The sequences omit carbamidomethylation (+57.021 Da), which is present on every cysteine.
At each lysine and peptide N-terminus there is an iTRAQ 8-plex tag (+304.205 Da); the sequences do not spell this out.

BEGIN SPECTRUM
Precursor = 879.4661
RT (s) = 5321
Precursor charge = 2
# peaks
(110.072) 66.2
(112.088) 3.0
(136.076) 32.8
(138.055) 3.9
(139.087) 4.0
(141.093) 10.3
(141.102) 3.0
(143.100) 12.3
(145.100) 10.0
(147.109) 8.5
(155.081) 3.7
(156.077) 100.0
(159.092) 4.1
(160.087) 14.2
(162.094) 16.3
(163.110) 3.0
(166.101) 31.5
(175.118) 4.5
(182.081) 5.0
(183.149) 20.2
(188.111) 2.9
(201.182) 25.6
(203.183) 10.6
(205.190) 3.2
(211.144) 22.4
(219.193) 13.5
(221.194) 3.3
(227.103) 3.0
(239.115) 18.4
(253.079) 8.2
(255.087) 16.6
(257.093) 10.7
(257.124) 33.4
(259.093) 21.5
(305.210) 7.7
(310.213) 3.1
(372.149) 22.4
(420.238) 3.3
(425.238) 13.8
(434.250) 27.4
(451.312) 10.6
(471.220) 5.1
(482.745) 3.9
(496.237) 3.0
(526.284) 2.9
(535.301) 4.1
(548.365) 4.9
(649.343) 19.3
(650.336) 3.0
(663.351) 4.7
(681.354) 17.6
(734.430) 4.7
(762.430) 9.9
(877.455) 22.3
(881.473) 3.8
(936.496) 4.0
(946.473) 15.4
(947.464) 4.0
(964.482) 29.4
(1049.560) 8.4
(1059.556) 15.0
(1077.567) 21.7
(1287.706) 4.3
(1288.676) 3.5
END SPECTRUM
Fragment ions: 156.077 = y_1, 257.124 = y_2, 372.149 = y_3, 471.220 = y_4, 681.354 = y_6, 881.473 = y_8, 434.250 = b_1, 535.301 = b_2, 649.343 = b_3, 762.430 = b_4, 877.455 = b_5, 964.482 = b_6, 1077.567 = b_7, 1287.706 = b_9, 239.115 = y_2-H2O, 663.351 = y_6-H2O, 946.473 = b_6-H2O, 947.464 = b_6-NH3, 1059.556 = b_7-H2O, 734.430 = a_4, 936.496 = a_6, 183.149 = internal LP-CO, 211.144 = internal LP, 310.213 = internal PLV, 425.238 = internal PLVD, 526.284 = internal PLVDT, 110.072 = Imm-H, 305.210 = intact tag
Candidate peptides: {"ETNLDSLPLVDTH": "99%"}
Monoisotopic mass: 1756.9150 Da; Bond coverage: 11 of 12; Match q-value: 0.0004; Protein match: Vimentin (VIM, P08670); Protein positions: 425-437; Protein's organism: Homo sapiens; Cleavage: one end was not made by the enzyme; Residues the ladder does not order: P8-L9

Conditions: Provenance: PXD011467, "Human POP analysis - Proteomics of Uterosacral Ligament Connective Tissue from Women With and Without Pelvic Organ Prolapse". Sample: Homo sapiens. Recorded for this sample: material: uterosacral ligament connective tissue. Digested with trypsin. Tandem mass spectra were obtained on Q Exactive.